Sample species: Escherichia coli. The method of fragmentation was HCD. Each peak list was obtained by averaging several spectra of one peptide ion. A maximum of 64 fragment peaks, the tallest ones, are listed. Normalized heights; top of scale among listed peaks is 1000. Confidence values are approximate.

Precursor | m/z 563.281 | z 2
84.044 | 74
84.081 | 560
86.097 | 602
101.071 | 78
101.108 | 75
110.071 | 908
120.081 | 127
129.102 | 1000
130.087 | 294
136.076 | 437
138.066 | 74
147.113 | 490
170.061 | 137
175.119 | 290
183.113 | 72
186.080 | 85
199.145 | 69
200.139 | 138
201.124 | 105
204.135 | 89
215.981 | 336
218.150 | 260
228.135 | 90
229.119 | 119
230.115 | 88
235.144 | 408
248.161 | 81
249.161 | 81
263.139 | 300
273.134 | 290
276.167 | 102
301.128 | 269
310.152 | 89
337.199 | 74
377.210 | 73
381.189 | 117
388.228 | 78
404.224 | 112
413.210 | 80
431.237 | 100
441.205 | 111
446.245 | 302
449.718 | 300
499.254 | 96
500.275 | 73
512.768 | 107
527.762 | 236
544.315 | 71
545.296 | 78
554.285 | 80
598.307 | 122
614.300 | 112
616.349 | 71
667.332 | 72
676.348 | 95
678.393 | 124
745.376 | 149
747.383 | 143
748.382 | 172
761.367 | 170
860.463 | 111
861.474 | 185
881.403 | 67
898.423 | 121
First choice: AGVH[Oxidation]FGHQTR, leaning; AGVHFGH[Oxidation]QTR, doubtful
Protein match: Small ribosomal subunit protein uS2 (rpsB, P0A7V0) | Position in protein: 12-21
Fragment annotation for the leading candidate:
84.044: imm(Q-NH3)
101.071: a2
110.071: imm(H)
120.081: imm(F)
175.119: y1
200.139: a3
228.135: b3
276.167: y2
310.152: int GVH[Oxidation]
381.189: b4
404.224: y3
441.205: y7-NH3++
449.718: y7++
499.254: y8++
527.762: y9++
598.307: y5
745.376: y6
881.403: y7-NH3
898.423: y7